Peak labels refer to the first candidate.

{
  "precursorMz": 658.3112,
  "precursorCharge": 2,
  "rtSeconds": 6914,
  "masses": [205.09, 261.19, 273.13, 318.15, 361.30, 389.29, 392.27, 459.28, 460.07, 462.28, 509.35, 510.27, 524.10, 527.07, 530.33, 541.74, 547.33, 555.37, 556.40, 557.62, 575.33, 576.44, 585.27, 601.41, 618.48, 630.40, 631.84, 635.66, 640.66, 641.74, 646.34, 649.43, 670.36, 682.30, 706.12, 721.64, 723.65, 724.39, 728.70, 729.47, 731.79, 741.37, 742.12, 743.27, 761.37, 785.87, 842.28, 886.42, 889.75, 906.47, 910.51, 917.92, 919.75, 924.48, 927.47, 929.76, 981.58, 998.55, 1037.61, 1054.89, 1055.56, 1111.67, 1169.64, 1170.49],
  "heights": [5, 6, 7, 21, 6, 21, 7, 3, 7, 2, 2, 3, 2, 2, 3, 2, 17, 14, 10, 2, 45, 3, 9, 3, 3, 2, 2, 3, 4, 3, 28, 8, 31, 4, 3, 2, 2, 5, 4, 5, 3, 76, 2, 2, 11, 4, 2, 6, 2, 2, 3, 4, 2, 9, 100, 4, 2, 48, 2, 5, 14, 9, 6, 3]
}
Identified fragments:
y2 +NK: 261.19
y3 +M: 392.27
y4 +Y: 555.37
y5 +D: 670.36
y6 +A: 741.37
y7 +W: 927.47
y8 +A: 998.55
y9 +L: 1111.67
b2 +GF: 205.09
b3 +L: 318.15
b4 +A: 389.29
b5 +W: 575.33
b6 +A: 646.34
b7 +D: 761.37
b8 +Y: 924.48
b9 +M: 1055.56
b10 +N: 1169.64
y6-NH3: 724.39
y7-NH3: 910.51
b8-H2O: 906.47
b9-H2O: 1037.61
a4: 361.30
a5 or y9-H2O^2: 547.33
parent-H2O^2: 649.43
b5 13C: 576.44
b10 13C: 1170.49
Peptide call: GFLAWADYMNK (confidence 99%)
PTMs: none | Intensity explained: 79% | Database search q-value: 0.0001 | From protein: Probable flavodoxin 1 (ykuN, O34737) | Location: 142-152 | Residues the ladder does not order: G1-F2

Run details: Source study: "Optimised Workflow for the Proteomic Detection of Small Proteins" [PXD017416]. The biological source of the sample is Bacillus subtilis subsp. subtilis str. 168. Recorded for this sample: strain: 168 trp+; material: cells; extract: trypsin digest; method: LTQ Orbitrap Elite, CID. Protease used: trypsin. The technique used to fragment the peptides was CID. Low-resolution MS/MS; allow 0.5 m/z on fragment masses.